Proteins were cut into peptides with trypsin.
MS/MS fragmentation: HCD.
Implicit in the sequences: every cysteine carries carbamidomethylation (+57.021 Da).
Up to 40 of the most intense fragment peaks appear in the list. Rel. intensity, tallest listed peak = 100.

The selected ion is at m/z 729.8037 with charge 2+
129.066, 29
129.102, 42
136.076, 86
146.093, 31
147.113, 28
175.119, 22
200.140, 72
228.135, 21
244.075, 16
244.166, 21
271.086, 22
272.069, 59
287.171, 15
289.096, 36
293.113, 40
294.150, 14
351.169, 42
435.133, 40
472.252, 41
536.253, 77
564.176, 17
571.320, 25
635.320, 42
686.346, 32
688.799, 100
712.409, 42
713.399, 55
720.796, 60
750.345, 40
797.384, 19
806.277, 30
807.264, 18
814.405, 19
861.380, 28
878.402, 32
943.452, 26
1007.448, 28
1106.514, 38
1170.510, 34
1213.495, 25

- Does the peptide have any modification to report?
  Yes, report oxidation on M11.

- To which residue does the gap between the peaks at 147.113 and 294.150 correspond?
  Difference 147.037, in line with methionine (M) with oxidation (residue mass 147.035).

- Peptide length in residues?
  The peptide is 12 residues long.

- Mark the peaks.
  129.102 y1-H2O, 136.076 imm Y, 147.113 y1, 271.086 b2-H2O, 272.069 b2-NH3, 287.171 y3-CH4SO, 289.096 b2, 293.113 YE internal, 294.150 y2, 351.169 y3, 435.133 b3-NH3, 472.252 y5-CH4SO, 536.253 y5, 564.176 b4-NH3, 571.320 y6-CH4SO, 635.320 y6, 686.346 y7-CH4SO, 720.796 precursor-H2O 2+, 750.345 y7, 806.277 b6-H2O, 807.264 b6-NH3, 814.405 y8-CH4SO, 861.380 y8-NH3, 878.402 y8, 943.452 y9-CH4SO, 1007.448 y9, 1106.514 y10-CH4SO, 1170.510 y10

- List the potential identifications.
  - QCYEQDVGQGM(+15.99)K (99%)

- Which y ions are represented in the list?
  y1, y2, y3, y5, y6, y7, y8, y9 and y10.

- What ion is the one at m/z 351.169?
  The peak at m/z 351.169 is the ion y3, which here means the last 3 residues (GMK), charge 1+.

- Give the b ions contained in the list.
  b2.